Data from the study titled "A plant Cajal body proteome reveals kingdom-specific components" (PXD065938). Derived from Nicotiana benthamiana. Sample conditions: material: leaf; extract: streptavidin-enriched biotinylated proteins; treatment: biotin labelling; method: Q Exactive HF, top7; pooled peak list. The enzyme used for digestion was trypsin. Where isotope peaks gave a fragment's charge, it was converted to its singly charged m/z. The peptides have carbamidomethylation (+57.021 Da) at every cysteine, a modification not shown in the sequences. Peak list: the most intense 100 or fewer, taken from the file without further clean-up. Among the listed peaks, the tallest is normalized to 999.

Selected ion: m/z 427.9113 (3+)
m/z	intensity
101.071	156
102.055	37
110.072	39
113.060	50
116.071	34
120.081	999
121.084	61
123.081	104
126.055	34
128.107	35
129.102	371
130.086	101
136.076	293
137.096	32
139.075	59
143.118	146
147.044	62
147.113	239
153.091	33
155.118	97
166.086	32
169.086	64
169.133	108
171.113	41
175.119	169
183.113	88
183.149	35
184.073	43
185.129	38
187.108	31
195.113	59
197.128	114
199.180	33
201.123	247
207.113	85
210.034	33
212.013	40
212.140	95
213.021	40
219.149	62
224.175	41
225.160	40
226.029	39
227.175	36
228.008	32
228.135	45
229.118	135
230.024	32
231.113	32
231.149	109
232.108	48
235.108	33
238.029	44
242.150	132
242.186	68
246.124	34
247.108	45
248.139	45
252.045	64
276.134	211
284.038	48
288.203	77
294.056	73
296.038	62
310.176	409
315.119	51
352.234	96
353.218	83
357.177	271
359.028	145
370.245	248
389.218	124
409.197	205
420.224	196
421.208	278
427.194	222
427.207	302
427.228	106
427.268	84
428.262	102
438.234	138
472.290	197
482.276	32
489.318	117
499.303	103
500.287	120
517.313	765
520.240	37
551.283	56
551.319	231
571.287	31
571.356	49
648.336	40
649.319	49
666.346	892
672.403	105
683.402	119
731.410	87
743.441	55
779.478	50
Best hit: KLQFVN(+0.98)LQYK, probability 99%
Mass error: -0.6 ppm | Bond coverage: 8 of 9 | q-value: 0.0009 | Observed mass: 1280.712 Da
Interpreted peaks:
101.071,immonium Q
120.081,immonium F
121.084,immonium F+i
129.102,y1-H2O
130.086,y1-NH3
136.076,immonium Y
147.113,y1
201.123,int N(+0.98)L-CO
224.175,b2-H2O
225.160,b2-NH3
229.118,int N(+0.98)L
242.150,int LQ
242.186,b2
248.139,int QF-CO
276.134,int QF
310.176,y2
352.234,b3-H2O
353.218,b3-NH3
357.177,int N(+0.98)LQ
370.245,b3
389.218,int LQF
420.224,y3-H2O
421.208,y3-NH3
438.234,y3
489.318,a4
499.303,b4-H2O
500.287,b4-NH3
517.313,b4
520.240,int N(+0.98)LQY
551.319,y4
649.319,y5-NH3
666.346,y5
731.410,b6